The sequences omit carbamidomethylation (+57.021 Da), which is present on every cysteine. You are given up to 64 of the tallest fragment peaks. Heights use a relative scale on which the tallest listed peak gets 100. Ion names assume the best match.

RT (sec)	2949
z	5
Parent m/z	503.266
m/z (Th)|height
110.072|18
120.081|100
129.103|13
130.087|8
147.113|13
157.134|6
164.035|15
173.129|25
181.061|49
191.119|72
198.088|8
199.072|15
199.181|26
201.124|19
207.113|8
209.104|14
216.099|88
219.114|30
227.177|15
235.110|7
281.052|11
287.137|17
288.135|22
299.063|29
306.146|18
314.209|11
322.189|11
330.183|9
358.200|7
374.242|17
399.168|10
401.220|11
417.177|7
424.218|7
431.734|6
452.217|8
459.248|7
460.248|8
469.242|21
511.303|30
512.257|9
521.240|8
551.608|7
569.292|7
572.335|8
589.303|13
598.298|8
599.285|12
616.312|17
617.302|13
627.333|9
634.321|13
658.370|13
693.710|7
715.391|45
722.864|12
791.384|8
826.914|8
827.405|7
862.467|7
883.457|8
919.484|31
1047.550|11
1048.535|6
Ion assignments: y1 +K at 147.113, y3 +NI at 374.242, y4 +H at 511.303, y5 +F at 658.370, y6 +G at 715.391, y6^2 at 358.200, y7 +F at 862.467, y7^2 at 431.734, y8 +G at 919.484, y8^2 at 460.248, y10 +GA at 1047.550, y13^2 +HIM[Oxidation] at 722.864, y15^2 +AH at 826.914, y15^3 at 551.608, y16^2 +L at 883.457, y16^3 at 589.303, y19^3 +SLI at 693.710, b2 +SQ at 216.099, b3 +A at 287.137, b5 +FS at 521.240, b6 +L at 634.321, y1-H2O at 129.103, y1-NH3 at 130.087, b2-H2O at 198.088, b2-NH3 at 199.072, b4-NH3 at 417.177, b6-H2O at 616.312, b6-NH3 at 617.302, internal SL-CO at 173.129, internal AF-CO at 191.119, internal LI-CO at 199.181, internal SL at 201.124, internal FS-CO at 207.113, internal AH at 209.104, internal AF at 219.114, internal LI at 227.177, internal FS at 235.110, internal AFS-H2O at 288.135, internal AFS at 306.146, internal SLI at 314.209, internal LAH at 322.189, internal LAHH at 459.248, imm(H) at 110.072, imm(F) at 120.081
Proposed sequence: SQAFSLILAHHIM[Oxidation]GAGFGFHNIK
Posterior probability: 99%
Chemical formula: C116H174N32O29S
Bonds covered: 16 of 22
Source protein: Toll-like receptor 5 (TLR5, O60602)
Protein positions: 253-275
Protein's organism: Homo sapiens
Observed mass: 2511.294 Da
Order not fixed by the main ion series: S1-Q2, A9-H10, H11-M13, G14-A15, N21-I22

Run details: Species: Homo sapiens. Proteins were subjected to digestion with trypsin. Fragmented by HCD.